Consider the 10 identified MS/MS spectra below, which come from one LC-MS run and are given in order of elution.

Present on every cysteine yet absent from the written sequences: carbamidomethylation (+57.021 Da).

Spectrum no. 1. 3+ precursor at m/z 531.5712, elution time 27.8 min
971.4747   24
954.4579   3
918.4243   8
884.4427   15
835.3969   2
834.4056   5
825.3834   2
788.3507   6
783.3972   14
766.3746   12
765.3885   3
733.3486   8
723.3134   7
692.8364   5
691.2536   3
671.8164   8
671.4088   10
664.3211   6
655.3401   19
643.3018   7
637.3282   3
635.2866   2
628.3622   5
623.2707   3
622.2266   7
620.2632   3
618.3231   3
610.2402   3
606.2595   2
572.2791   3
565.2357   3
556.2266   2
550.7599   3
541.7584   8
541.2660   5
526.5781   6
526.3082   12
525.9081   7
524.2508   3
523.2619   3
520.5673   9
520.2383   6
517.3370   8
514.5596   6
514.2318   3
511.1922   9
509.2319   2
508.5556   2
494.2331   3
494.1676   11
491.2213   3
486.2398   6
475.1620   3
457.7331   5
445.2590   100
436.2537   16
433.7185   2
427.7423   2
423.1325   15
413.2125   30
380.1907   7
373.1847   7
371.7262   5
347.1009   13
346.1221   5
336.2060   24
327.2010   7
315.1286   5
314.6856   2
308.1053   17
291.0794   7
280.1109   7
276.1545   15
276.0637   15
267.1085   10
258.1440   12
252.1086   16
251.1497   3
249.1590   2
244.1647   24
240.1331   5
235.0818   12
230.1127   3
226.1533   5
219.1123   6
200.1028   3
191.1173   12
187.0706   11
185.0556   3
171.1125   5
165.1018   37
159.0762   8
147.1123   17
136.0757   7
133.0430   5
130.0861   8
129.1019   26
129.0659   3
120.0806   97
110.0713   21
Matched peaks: 147.1123 y1, 276.1545 y2, 413.2125 y3, 655.3401 y5, 783.3972 y6, 884.4427 y7, 971.4747 y8, 486.2398 y8^2, 643.3018 y11^2, 723.3134 y12^2, 308.1053 b2, 423.1325 b3, 494.1676 b4, 622.2266 b5, 129.1019 y1-H2O, 130.0861 y1-NH3, 258.1440 y2-H2O, 637.3282 y5-H2O, 765.3885 y6-H2O, 766.3746 y6-NH3, 433.7185 y7-H2O^2, 954.4579 y8-NH3, 541.2660 y9-H2O^2, 541.7584 y9-NH3^2, 691.2536 b6-H2O, 280.1109 a2, 159.0762 internal DA-CO, 187.0706 internal DA, 200.1028 internal AQ, 230.1127 internal TQ, 251.1497 internal IH, 267.1085 internal HE, 276.0637 internal CD, 315.1286 internal DAQ, 347.1009 internal CDA, 380.1907 internal EIH, 475.1620 internal CDAQ, 509.2319 internal EIHE, 110.0713 imm H, 120.0806 imm F, 133.0430 imm C(cam)
Rank 1: FCDAQSTQEIHEK
Estimated probability: 0.99
Close rivals: none in contention
Chemical formula: C66H101N19O25S
Theoretical neutral mass: 1591.6937 Da
Precursor mass error: -1.2 ppm
Residues whose order the peaks leave open: E9-I10

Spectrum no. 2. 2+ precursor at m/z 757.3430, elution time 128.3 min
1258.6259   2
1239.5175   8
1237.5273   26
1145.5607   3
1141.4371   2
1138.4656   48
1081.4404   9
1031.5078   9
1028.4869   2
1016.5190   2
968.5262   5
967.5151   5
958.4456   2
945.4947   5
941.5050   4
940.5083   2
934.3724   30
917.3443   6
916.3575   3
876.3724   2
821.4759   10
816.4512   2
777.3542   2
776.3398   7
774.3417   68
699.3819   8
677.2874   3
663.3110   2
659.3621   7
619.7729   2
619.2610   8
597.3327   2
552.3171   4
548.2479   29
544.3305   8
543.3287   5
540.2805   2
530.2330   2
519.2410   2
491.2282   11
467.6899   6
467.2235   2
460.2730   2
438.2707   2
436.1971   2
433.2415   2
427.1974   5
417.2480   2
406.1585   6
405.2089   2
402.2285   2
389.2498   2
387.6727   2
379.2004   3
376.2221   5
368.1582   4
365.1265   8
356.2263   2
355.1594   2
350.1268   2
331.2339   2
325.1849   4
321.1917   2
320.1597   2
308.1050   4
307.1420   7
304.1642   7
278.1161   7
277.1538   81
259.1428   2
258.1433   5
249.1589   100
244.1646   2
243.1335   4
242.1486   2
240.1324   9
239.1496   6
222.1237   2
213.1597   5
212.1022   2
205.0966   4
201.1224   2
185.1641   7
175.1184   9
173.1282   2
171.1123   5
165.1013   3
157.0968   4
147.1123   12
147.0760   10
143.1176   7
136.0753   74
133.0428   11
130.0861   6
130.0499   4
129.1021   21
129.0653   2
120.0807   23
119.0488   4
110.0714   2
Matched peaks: 147.1123 y1, 307.1420 y2, 491.2282 y4, 548.2479 y5, 677.2874 y6, 774.3417 y7, 387.6727 y7^2, 934.3724 y8, 467.6899 y8^2, 1081.4404 y9, 1138.4656 y10, 1237.5273 y11, 277.1538 b2, 376.2221 b3, 433.2415 b4, 129.1021 y1-H2O, 130.0861 y1-NH3, 530.2330 y5-H2O, 916.3575 y8-H2O, 917.3443 y8-NH3, 259.1428 b2-H2O, 249.1589 a2, 157.0968 internal VG, 185.1641 internal LV-CO, 205.0966 internal GF, 213.1597 internal LV, 304.1642 internal VGF, 308.1050 internal FC, 365.1265 internal GFC, 417.2480 internal LVGF, 120.0807 imm F, 133.0428 imm C(cam), 136.0753 imm Y
Rank 1: YLVGFCPEGPSCK
Estimated probability: 0.99
Close rivals: none in contention
Chemical formula: C67H100N16O20S2
Theoretical neutral mass: 1512.6741 Da
Precursor mass error: -1.8 ppm
Residues whose order the peaks leave open: Y1-L2, P10-S11

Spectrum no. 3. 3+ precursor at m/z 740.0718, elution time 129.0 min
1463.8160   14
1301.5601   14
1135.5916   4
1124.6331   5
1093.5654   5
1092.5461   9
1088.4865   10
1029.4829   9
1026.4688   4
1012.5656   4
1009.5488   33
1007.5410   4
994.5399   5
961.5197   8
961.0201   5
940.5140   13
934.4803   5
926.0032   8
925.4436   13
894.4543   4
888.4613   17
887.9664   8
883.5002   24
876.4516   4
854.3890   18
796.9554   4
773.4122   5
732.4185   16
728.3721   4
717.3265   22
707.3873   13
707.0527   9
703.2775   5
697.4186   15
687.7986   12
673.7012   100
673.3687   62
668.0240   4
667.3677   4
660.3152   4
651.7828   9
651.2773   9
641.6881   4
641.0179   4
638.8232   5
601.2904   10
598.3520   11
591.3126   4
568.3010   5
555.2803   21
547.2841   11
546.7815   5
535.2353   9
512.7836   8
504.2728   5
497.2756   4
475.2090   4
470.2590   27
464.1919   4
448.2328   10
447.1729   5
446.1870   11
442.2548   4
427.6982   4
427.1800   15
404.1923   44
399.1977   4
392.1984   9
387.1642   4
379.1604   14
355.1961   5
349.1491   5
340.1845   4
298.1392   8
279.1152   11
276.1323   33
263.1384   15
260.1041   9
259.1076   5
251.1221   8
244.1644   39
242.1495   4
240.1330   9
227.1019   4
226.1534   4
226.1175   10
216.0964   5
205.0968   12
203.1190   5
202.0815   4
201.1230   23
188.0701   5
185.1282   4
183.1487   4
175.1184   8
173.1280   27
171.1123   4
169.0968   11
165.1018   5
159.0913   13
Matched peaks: 244.1644 y2, 470.2590 y4, 598.3520 y5, 697.4186 y6, 883.5002 y7, 442.2548 y7^2, 1124.6331 y9, 1463.8160 y12, 732.4185 y12^2, 961.0201 y16^2, 641.0179 y16^3, 1009.5488 y17^2, 673.3687 y17^3, 707.0527 y18^3, 201.1230 b2, 226.1534 y2-H2O, 355.1961 y3-H2O, 994.5399 y8-NH3, 497.2756 y8-H2O^2, 173.1280 a2, 298.1392 internal PAE, 340.1845 internal PIE, 427.1800 internal PAEE, 159.0913 imm W, 673.7012 y17^3 13C, 707.3873 y18^3 13C, 961.5197 y16^2 13C
Rank 1: VTPAEEKPIEIQWVKPEPK
Estimated probability: 0.99
Close rivals: none in contention
Chemical formula: C103H164N24O30
Theoretical neutral mass: 2217.2045 Da
Precursor mass error: -4.9 ppm
Residues whose order the peaks leave open: A4-K7, P8-E10, I11-Q12, P16-E17, P18-K19

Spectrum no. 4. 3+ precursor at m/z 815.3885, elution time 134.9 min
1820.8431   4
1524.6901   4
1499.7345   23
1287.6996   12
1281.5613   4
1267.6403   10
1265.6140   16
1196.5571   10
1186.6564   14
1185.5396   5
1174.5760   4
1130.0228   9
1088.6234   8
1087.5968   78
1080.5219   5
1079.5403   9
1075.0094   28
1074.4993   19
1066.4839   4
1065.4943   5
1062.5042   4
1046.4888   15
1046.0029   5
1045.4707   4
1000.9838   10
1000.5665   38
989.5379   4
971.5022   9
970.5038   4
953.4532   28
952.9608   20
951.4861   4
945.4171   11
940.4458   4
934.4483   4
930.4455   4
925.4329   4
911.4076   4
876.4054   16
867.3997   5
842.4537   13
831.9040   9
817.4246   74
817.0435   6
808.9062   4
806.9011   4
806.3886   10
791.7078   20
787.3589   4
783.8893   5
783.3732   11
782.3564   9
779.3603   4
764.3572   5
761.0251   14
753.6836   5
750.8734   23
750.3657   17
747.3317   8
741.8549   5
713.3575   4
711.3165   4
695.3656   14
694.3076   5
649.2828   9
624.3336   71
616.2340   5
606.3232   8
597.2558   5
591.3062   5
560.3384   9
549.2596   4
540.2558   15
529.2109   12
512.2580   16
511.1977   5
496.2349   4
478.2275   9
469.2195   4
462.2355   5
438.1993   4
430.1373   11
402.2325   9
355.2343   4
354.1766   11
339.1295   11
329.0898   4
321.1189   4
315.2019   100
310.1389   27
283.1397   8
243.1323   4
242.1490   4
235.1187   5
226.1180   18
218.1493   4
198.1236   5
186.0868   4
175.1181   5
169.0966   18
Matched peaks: 218.1493 y2, 315.2019 y3, 624.3336 y6, 695.3656 y7, 951.4861 y9, 1079.5403 y10, 1265.6140 y11, 1499.7345 y13, 750.3657 y13^2, 831.9040 y14^2, 952.9608 y17^2, 1046.0029 y18^2, 1074.4993 y19^2, 791.7078 y21^3, 169.0966 b2, 354.1766 b4, 540.2558 b5, 711.3165 b7, 782.3564 b8, 945.4171 b9, 747.3317 b13^2, 1820.8431 b16, 1065.4943 b19^2, 606.3232 y6-H2O, 806.3886 y8-NH3, 934.4483 y9-NH3, 1062.5042 y10-NH3, 741.8549 y13-NH3^2, 1130.0228 y20-NH3^2, 764.3572 b8-H2O, 512.2580 a5, 283.1397 internal PQG, 310.1389 internal PPD, 469.2195 internal PQGW, 478.2275 internal PPDPA, 750.8734 y13^2 13C, 1075.0094 y19^2 13C
Rank 1: APQGWGNAYPHWQQQAPPDPAK
Estimated probability: 0.99
Close rivals: none in contention
Chemical formula: C112H154N32O31
Theoretical neutral mass: 2443.1458 Da
Precursor mass error: -0.9 ppm
Residues whose order the peaks leave open: G6-N7, P10-H11, P17-D19, A21-K22

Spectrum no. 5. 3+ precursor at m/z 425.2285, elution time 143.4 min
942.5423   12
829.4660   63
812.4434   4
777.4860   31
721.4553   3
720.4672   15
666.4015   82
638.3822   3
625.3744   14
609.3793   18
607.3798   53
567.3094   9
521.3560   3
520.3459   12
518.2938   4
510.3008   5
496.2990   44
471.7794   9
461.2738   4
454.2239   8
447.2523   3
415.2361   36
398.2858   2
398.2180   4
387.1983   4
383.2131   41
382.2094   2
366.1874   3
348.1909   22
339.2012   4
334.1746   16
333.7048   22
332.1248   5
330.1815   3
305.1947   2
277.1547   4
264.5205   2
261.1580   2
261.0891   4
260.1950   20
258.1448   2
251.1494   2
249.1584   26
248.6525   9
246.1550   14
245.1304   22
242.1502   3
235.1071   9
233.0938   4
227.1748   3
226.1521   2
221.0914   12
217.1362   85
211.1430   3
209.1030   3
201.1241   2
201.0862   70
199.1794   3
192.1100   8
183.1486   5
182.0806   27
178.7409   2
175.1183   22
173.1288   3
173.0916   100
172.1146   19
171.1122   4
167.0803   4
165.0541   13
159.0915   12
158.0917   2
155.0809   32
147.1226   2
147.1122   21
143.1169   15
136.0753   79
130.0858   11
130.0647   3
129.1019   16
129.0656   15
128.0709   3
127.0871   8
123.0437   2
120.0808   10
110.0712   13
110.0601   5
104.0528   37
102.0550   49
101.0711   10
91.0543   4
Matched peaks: 175.1183 y1, 246.1550 y2, 383.2131 y3, 192.1100 y3^2, 496.2990 y4, 248.6525 y4^2, 609.3793 y5, 305.1947 y5^2, 666.4015 y6, 333.7048 y6^2, 829.4660 y7, 415.2361 y7^2, 942.5423 y8, 471.7794 y8^2, 201.0862 b2, 332.1248 b3, 158.0917 y1-NH3, 366.1874 y3-NH3, 812.4434 y7-NH3, 173.0916 a2, 143.1169 internal GL-CO, 171.1122 internal GL, 199.1794 internal LI-CO, 209.1030 internal HA, 217.1362 internal ML-CO, 221.0914 internal YG, 227.1748 internal LI, 233.0938 internal EM-CO, 245.1304 internal ML, 249.1584 internal LY-CO, 251.1494 internal IH, 261.0891 internal EM, 277.1547 internal LY, 334.1746 internal LYG, 102.0550 imm E, 104.0528 imm M, 110.0712 imm H, 136.0753 imm Y
Rank 1: AEMLYGLIHAR
Estimated probability: 0.99
Close rivals: none in contention
Chemical formula: C57H92N16O15S
Theoretical neutral mass: 1272.6649 Da
Precursor mass error: -0.9 ppm
Residues whose order the peaks leave open: A1-E2

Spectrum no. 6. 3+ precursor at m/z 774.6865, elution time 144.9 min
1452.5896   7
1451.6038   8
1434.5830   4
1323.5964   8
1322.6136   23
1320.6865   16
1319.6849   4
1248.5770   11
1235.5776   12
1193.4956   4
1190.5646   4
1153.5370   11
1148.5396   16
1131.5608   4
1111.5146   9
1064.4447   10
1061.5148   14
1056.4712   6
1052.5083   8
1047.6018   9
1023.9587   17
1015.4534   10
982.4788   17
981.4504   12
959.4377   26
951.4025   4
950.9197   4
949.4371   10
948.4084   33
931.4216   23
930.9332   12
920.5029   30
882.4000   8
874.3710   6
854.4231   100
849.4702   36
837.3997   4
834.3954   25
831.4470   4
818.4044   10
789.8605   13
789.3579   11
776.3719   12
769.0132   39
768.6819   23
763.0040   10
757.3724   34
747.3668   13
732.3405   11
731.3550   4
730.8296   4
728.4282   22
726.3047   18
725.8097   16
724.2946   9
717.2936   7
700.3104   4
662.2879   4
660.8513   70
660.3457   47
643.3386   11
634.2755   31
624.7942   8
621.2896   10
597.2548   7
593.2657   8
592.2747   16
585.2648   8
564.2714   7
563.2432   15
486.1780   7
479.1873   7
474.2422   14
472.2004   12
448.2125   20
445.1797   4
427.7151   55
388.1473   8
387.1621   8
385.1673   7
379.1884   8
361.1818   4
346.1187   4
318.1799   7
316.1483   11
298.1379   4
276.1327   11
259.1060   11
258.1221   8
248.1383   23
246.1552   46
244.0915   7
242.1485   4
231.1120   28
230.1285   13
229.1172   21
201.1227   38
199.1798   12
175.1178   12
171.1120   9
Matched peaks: 175.1178 y1, 474.2422 y5, 757.3724 y7, 379.1884 y7^2, 854.4231 y8, 427.7151 y8^2, 982.4788 y9, 1111.5146 y10, 1248.5770 y11, 624.7942 y11^2, 732.3405 y13^2, 789.3579 y14^2, 882.4000 y15^2, 930.9332 y16^2, 959.4377 y17^2, 1023.9587 y18^2, 276.1327 b2, 837.3997 y8-NH3, 950.9197 y17-NH3^2, 1015.4534 y18-NH3^2, 258.1221 b2-H2O, 259.1060 b2-NH3, 387.1621 b3-H2O, 388.1473 b3-NH3, 1193.4956 b10-H2O, 597.2548 b10-H2O^2, 1451.6038 b12-NH3, 725.8097 b12-H2O^2, 726.3047 b12-NH3^2, 248.1383 a2, 768.6819 precursor-H2O^3, 769.0132 precursor-NH3^3, 789.8605 y14^2 13C
Rank 1: QFEGPWNSQHEQPPWGGGQR
Estimated probability: 0.99
Close rivals: none in contention
Chemical formula: C103H140N32O31
Theoretical neutral mass: 2321.0362 Da
Precursor mass error: +0.6 ppm
Residues whose order the peaks leave open: Q1-F2, S8-Q9, P14-W15, G16-Q19

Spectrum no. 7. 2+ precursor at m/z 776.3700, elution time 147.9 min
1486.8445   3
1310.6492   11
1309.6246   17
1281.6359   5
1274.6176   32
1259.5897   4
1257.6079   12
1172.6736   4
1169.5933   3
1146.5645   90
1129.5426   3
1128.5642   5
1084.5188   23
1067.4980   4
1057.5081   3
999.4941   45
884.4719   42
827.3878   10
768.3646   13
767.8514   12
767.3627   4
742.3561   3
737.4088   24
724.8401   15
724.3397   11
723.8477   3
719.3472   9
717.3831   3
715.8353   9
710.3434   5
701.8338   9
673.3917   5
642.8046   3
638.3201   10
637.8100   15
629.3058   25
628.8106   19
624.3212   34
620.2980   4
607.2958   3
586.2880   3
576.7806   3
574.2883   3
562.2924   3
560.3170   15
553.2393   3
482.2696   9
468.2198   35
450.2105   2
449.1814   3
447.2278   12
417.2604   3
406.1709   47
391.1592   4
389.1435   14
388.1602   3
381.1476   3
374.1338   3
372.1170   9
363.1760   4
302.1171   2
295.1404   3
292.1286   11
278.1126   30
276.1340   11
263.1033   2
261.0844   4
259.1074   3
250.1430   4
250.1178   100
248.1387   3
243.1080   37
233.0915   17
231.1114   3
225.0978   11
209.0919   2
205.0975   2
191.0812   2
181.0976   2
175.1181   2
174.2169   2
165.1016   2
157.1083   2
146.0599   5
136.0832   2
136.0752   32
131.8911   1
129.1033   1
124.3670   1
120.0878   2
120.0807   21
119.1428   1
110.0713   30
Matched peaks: 243.1080 y2, 468.2198 y4, 624.3212 y5, 737.4088 y6, 884.4719 y7, 999.4941 y8, 1146.5645 y9, 1274.6176 y10, 637.8100 y10^2, 719.3472 y11^2, 278.1126 b2, 406.1709 b3, 553.2393 b4, 1084.5188 b8, 1309.6246 b10, 723.8477 b11^2, 225.0978 y2-H2O, 450.2105 y4-H2O, 607.2958 y5-NH3, 1128.5642 y9-H2O, 1129.5426 y9-NH3, 1257.6079 y10-NH3, 628.8106 y10-H2O^2, 629.3058 y10-NH3^2, 710.3434 y11-H2O^2, 261.0844 b2-NH3, 388.1602 b3-H2O, 389.1435 b3-NH3, 1067.4980 b8-NH3, 250.1178 a2, 1281.6359 a10, 767.3627 precursor-H2O^2, 767.8514 precursor-NH3^2, 248.1387 internal QF-CO, 263.1033 internal FD, 276.1340 internal QF, 292.1286 internal YQ, 363.1760 internal PQH, 391.1592 internal QFD, 417.2604 internal FLR, 110.0713 imm H, 120.0807 imm F, 136.0752 imm Y
Rank 1: NYQFDFLRPQHS
Estimated probability: 0.99
Close rivals: none in contention
Chemical formula: C71H98N20O20
Theoretical neutral mass: 1550.7266 Da
Precursor mass error: -0.8 ppm
Residues whose order the peaks leave open: P9-Q10

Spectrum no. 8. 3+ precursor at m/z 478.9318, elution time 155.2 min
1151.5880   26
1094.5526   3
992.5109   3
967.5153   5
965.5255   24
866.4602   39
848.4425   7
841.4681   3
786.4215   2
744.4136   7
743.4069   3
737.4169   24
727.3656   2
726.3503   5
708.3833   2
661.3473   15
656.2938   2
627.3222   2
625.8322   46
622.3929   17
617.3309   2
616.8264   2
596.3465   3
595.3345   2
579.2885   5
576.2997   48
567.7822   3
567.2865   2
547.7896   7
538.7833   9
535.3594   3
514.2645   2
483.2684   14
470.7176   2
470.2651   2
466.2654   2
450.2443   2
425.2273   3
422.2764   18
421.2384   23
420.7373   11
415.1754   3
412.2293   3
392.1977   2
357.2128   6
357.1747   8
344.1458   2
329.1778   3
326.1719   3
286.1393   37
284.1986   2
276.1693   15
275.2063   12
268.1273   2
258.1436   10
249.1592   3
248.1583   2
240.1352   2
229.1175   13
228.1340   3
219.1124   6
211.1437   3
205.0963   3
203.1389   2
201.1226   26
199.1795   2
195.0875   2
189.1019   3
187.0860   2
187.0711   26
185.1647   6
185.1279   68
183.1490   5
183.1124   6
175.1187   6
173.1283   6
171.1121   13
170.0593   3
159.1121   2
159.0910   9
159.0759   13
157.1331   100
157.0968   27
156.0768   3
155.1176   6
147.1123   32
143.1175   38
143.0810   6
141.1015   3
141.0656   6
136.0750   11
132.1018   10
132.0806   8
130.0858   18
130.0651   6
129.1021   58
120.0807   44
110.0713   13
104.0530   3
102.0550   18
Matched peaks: 147.1123 y1, 275.2063 y2, 422.2764 y3, 535.3594 y4, 622.3929 y5, 737.4169 y6, 866.4602 y7, 965.5255 y8, 483.2684 y8^2, 547.7896 y9^2, 1151.5880 y10, 576.2997 y10^2, 625.8322 y11^2, 661.3473 y12^2, 185.1279 b2, 284.1986 b3, 470.2651 b5, 129.1021 y1-H2O, 130.0858 y1-NH3, 848.4425 y7-H2O, 425.2273 y7-NH3^2, 538.7833 y9-H2O^2, 567.2865 y10-H2O^2, 567.7822 y10-NH3^2, 616.8264 y11-H2O^2, 157.1331 a2, 143.1175 internal AV-CO, 157.0968 internal VG, 159.0759 internal GE-CO, 171.1121 internal AV, 173.1283 internal SI-CO, 183.1124 internal SI-H2O, 187.0711 internal GE, 201.1226 internal SI, 228.1340 internal AVG, 229.1175 internal EV, 268.1273 internal VGE-H2O, 276.1693 internal FK, 286.1393 internal VGE, 344.1458 internal VED, 357.1747 internal AVGE, 102.0550 imm E, 120.0807 imm F, 617.3309 y11-H2O^2 13C
Rank 1: LAVGEVEDSIFKK
Estimated probability: 0.99
Close rivals: none in contention
Chemical formula: C65H107N15O21
Theoretical neutral mass: 1433.7766 Da
Precursor mass error: -2.1 ppm
Residues whose order the peaks leave open: none

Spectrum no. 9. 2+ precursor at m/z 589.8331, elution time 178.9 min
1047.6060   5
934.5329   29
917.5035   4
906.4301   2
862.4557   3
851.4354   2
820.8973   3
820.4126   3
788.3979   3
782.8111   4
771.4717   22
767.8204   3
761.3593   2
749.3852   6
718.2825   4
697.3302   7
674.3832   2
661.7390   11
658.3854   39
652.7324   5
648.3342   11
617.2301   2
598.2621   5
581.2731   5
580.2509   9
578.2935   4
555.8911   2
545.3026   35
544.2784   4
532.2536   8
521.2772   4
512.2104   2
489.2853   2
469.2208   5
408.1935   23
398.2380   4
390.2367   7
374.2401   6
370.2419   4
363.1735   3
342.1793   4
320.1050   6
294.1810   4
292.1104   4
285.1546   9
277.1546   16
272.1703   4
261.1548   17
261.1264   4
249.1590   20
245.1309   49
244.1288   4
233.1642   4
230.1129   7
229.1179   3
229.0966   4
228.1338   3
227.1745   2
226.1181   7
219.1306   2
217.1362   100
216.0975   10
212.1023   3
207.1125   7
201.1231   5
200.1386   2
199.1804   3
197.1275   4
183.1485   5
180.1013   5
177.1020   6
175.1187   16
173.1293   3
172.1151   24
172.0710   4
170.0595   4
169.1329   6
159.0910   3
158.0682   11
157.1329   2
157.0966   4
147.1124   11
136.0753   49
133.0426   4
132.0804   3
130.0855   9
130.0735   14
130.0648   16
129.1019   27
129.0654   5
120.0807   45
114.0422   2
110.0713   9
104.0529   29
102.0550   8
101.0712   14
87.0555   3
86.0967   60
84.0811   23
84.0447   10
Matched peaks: 147.1124 y1, 261.1548 y2, 374.2401 y3, 545.3026 y5, 658.3854 y6, 771.4717 y7, 934.5329 y8, 245.1309 b2, 408.1935 b3, 521.2772 b4, 129.1019 y1-H2O, 130.0855 y1-NH3, 244.1288 y2-NH3, 917.5035 y8-NH3, 788.3979 b7-NH3, 217.1362 a2, 172.0710 internal GN, 199.1804 internal LL-CO, 200.1386 internal NI-CO, 227.1745 internal LL, 228.1338 internal NI, 249.1590 internal LY-CO, 277.1546 internal LY, 285.1546 internal LGN, 390.2367 internal LYL, 398.2380 internal LLGN, 84.0811 imm K-NH3, 86.0967 imm L/I, 87.0555 imm N, 104.0529 imm M, 136.0753 imm Y
Rank 1: MLYLLGNINK
Estimated probability: 0.99
Close rivals: none in contention
Chemical formula: C54H91N13O14S
Theoretical neutral mass: 1177.6529 Da
Precursor mass error: -1.1 ppm
Residues whose order the peaks leave open: M1-L2, G6-N7

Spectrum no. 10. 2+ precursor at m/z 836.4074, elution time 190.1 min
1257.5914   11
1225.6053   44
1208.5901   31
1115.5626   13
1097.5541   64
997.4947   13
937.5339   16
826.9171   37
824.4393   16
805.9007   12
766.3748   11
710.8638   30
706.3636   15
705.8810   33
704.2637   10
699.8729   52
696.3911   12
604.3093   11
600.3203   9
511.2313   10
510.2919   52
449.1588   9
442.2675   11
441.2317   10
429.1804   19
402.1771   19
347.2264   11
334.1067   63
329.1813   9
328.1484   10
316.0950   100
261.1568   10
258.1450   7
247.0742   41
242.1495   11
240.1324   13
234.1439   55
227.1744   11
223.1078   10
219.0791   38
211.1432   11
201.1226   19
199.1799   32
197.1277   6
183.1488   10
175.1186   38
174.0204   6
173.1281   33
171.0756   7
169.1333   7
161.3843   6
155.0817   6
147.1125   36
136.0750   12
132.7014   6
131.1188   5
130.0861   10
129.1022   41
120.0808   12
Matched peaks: 147.1125 y1, 234.1439 y2, 347.2264 y3, 510.2919 y4, 696.3911 y6, 937.5339 y8, 1097.5541 y9, 247.0742 b2, 334.1067 b3, 129.1022 y1-H2O, 130.0861 y1-NH3, 1208.5901 y10-NH3, 604.3093 y10-H2O^2, 316.0950 b3-H2O, 429.1804 b4-H2O, 219.0791 a2, 173.1281 internal SI-CO, 201.1226 internal SI, 242.1495 internal IQ, 329.1813 internal SIQ, 402.1771 internal IQC, 136.0750 imm Y
Rank 1: DMSIQCIQSVYISK
Estimated probability: 0.99
Close rivals: none in contention
Chemical formula: C71H118N18O24S2
Theoretical neutral mass: 1670.8008 Da
Precursor mass error: -0.3 ppm
Residues whose order the peaks leave open: D1-M2, I4-Q5, I7-Q8, S9-V10

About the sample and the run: organism=Homo sapiens. Conditions of this sample: strain: K562; treatment: none (nuclear proteome); extract: nuclear extract, FASP digest; method: label-free, SAX fractionation; fraction: SAX pH 8. How were the ions fragmented? By HCD.